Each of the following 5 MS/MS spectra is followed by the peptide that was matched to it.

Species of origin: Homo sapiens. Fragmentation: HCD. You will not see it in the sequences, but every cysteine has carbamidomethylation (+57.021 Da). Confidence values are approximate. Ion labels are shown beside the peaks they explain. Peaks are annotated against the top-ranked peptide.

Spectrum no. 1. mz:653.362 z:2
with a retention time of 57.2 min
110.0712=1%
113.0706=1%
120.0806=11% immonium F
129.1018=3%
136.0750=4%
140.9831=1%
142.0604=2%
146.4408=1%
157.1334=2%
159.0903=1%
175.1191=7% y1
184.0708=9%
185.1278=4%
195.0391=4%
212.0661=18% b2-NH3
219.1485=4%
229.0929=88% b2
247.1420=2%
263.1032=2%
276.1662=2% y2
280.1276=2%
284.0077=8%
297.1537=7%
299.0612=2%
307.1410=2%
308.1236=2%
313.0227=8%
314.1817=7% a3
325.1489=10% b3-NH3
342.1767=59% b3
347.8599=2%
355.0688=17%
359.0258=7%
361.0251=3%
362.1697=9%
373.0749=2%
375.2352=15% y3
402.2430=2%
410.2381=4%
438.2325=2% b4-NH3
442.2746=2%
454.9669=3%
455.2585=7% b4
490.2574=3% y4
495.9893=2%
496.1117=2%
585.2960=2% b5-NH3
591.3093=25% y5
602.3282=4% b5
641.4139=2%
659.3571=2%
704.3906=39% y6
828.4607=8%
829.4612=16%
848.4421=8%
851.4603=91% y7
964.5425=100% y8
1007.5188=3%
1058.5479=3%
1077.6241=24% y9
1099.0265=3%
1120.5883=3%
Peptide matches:
* NNILFLTDVTR	firm
Modified residues: none
Formula: C58H96N16O18
Explained intensity: 75%
Observed mass: 1304.709 Da

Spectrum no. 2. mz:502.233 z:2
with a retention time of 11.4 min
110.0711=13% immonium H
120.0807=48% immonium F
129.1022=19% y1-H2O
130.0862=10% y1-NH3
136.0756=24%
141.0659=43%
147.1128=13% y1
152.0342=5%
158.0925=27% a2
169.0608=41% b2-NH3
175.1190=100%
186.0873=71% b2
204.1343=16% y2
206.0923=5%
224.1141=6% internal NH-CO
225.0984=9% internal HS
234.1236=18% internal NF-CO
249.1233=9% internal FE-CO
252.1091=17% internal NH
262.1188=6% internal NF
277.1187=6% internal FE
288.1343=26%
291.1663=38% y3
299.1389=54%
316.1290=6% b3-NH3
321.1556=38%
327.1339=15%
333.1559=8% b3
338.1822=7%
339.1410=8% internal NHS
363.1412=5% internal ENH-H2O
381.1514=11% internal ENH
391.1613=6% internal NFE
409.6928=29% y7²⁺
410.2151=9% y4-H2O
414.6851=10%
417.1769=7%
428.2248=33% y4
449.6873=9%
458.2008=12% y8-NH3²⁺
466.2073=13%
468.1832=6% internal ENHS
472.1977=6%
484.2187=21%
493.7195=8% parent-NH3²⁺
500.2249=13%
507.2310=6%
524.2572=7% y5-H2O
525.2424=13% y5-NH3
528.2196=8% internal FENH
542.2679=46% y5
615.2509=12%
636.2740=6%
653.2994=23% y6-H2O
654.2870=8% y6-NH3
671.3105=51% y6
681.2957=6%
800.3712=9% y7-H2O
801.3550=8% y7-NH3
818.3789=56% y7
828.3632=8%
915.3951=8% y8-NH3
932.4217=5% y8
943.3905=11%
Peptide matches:
* ANFENHSGK	firm
Modified residues: none
Formula: C42H62N14O15
Explained intensity: 63%
Observed mass: 1002.451 Da

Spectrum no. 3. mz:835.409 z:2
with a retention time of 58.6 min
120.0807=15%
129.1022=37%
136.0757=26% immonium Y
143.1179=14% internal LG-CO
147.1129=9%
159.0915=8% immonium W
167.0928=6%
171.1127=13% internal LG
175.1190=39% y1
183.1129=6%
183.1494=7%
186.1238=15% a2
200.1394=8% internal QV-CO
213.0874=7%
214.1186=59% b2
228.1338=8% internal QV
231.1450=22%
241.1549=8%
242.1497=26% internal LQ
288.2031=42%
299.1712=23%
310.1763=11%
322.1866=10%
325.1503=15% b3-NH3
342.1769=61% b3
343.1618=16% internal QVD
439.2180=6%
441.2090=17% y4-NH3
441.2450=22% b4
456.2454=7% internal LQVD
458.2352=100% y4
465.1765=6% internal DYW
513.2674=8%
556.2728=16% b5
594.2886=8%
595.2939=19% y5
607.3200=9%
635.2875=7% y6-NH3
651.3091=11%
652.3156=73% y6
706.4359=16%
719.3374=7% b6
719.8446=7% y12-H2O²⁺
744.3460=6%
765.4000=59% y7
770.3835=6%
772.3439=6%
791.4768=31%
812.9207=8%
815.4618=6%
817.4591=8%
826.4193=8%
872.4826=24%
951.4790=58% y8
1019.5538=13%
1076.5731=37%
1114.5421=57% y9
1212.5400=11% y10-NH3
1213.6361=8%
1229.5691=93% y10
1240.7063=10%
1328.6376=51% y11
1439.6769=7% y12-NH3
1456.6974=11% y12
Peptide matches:
* [Carbamyl]-GLQVDYWLGHPGER	firm
Modified residues: carbamylation on the N-terminus
Formula: C75H108N22O22
Explained intensity: 68%
Observed mass: 1668.803 Da

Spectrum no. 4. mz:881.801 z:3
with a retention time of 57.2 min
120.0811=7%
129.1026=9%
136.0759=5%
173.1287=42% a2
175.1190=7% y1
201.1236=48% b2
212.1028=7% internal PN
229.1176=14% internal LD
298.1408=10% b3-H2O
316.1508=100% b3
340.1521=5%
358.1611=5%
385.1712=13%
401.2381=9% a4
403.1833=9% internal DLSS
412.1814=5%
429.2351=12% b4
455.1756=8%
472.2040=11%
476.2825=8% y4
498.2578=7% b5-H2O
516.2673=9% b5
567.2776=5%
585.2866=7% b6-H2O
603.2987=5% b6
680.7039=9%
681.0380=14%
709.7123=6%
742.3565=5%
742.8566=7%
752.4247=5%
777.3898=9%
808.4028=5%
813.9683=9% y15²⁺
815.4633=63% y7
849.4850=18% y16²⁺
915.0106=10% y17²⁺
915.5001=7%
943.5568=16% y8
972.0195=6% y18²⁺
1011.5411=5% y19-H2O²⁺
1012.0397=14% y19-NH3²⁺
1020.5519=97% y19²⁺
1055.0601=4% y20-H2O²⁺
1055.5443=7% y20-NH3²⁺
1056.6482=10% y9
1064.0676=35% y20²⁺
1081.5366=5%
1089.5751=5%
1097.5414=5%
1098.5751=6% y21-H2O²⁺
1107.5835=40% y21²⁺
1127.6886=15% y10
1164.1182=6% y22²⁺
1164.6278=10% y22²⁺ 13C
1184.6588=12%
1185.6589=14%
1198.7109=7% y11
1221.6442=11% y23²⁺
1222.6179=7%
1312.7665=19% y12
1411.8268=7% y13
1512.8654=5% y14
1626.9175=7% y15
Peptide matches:
* SLDLSSPNMANTVNAALKPLETLSR via the M+1 peak	good
Modified residues: none
Formula: C112H192N32O39S
Explained intensity: 79%
Observed mass: 2642.381 Da (M+1 peak)

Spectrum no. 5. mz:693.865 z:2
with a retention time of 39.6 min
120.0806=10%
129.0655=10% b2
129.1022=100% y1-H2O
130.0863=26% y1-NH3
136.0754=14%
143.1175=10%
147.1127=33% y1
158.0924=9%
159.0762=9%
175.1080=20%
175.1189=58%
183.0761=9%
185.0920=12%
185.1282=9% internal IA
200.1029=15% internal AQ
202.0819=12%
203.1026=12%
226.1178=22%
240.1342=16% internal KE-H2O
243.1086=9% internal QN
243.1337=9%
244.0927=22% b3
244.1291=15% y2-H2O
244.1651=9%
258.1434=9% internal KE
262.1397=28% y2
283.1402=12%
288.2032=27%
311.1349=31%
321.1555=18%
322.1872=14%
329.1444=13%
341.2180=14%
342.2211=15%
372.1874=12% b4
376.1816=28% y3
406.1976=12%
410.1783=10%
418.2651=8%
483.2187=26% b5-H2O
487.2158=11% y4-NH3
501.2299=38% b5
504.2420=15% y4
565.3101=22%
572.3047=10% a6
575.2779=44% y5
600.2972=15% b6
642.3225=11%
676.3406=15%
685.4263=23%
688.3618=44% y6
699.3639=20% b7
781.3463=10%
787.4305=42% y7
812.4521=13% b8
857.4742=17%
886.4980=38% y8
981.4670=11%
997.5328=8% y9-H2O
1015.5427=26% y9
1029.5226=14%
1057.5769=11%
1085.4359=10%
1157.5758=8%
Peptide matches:
* AGDKEVVIAQNDK	firm
Modified residues: none
Formula: C58H99N17O22
Explained intensity: 56%
Observed mass: 1385.715 Da